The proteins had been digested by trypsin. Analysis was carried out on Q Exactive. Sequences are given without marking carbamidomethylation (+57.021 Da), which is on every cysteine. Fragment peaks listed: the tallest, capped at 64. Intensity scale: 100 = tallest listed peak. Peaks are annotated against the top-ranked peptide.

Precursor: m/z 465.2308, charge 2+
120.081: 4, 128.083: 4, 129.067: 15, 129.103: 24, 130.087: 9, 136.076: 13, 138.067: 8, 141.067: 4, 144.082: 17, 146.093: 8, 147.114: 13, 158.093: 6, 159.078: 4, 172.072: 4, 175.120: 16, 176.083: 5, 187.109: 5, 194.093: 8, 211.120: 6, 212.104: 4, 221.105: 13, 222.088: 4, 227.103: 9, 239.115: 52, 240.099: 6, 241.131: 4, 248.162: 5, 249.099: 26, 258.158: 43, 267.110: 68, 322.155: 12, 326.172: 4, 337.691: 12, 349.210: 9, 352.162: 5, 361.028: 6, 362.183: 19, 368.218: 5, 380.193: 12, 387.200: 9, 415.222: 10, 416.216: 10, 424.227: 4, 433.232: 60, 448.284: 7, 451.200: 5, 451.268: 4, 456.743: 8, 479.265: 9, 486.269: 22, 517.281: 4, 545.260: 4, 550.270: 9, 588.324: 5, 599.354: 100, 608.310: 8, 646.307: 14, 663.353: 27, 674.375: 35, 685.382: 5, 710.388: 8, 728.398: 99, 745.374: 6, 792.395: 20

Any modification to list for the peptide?
Affirmative: oxidation on M6.

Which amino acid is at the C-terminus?
R = arginine.

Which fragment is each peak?
158.093 [y1-NH3], 175.120 [y1], 239.115 [a2], 249.099 [b2-H2O], 258.158 [y2-CH4SO], 267.110 [b2], 322.155 [y2], 362.183 [b3-H2O], 380.193 [b3], 387.200 [y3-CH4SO], 433.232 [p-CH4SO²⁺], 451.200 [y3], 451.268 [a4], 479.265 [b4], 486.269 [y4-CH4SO], 550.270 [y4], 599.354 [y5-CH4SO], 608.310 [b5], 663.353 [y5], 728.398 [y6-CH4SO], 792.395 [y6]

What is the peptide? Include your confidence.
HELVEM[+15.9949]R
ID confidence: 99%
Close rivals: n/a